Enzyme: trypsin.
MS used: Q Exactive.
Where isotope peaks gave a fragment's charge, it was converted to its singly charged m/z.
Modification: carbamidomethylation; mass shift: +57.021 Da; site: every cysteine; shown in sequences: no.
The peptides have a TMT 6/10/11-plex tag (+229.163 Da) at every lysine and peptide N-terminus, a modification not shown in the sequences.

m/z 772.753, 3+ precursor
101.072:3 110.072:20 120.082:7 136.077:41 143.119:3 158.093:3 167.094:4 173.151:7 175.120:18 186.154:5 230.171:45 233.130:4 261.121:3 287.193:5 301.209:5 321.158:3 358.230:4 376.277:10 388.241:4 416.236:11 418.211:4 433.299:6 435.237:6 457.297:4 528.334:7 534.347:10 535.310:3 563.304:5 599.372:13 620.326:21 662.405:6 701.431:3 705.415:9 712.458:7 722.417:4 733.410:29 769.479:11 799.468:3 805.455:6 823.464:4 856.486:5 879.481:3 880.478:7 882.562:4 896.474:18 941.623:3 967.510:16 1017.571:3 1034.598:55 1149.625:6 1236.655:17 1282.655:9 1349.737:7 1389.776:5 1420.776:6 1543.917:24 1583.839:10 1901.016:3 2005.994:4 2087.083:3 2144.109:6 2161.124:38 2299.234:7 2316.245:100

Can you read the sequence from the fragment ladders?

Precursor m/z = 772.753, charge = 3+, neutral mass = 2315.237 Da.

y-ion ladder, read starting at the C-terminus, from H2O plus a proton (19.018):
y1 175.120: +156.102 = R
y3 435.237: +260.117 = a gap, perhaps L/I + M(+15.99), or P + Y
y ion 1034.598: +599.361 = unidentified residues
y ion 1149.625: +115.027 = D
y ion 1236.655: +87.030 = S
y ion 1349.737: +113.082 = L/I
y ion 1420.776: +71.039 = A
y ion 1583.839: +163.063 = Y
y ion 1901.016: +317.177 = unidentified residues
Between the last y ion and the whole peptide (MH+): 415.23 = a gap, perhaps W, or A + D, or E + G, after taking off the terminal +229.16

b series from the N-terminal end, starting value H+ (1.007):
b1 287.193: +286.186 = G with the terminal +229.16
b2 416.236: +129.043 = E
b3 563.304: +147.068 = F
b4 620.326: +57.022 = G
b5 733.410: +113.084 = L/I
b6 896.474: +163.064 = Y
b7 967.510: +71.036 = A
b ion 1282.655: +315.145 = unidentified residues

Sequence with mass gaps: GEFGLYALSD{599.361}{260.117}R. I and L are not distinguished.

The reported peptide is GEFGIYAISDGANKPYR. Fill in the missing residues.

599.361 Da is GANK(+229.16), whose residues add up to 599.359.
260.117 Da is PY, whose residues add up to 260.116.
Its calculated mass is 2315.232 Da, and the precursor gives 2315.237.

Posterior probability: 99%
Annotation: p (2316.245); y7 (1034.598); tag ion (230.171); Imm-Y (136.077); b5 (733.410); b4 (620.326); b6 (896.474); y1 (175.120); y9 (1236.655); b7 (967.510); b2 (416.236); y12 (1583.839); a5 (705.415); b10 (1282.655); y10 (1349.737); Imm-F (120.082); y11 (1420.776); y8 (1149.625); y3 (435.237); b1 (287.193); b3 (563.304); a2 (388.241); y3-NH3 (418.211); y7-NH3 (1017.571); y1-NH3 (158.093); y15 (1901.016); y2-NH3 (321.158); a3 (535.310)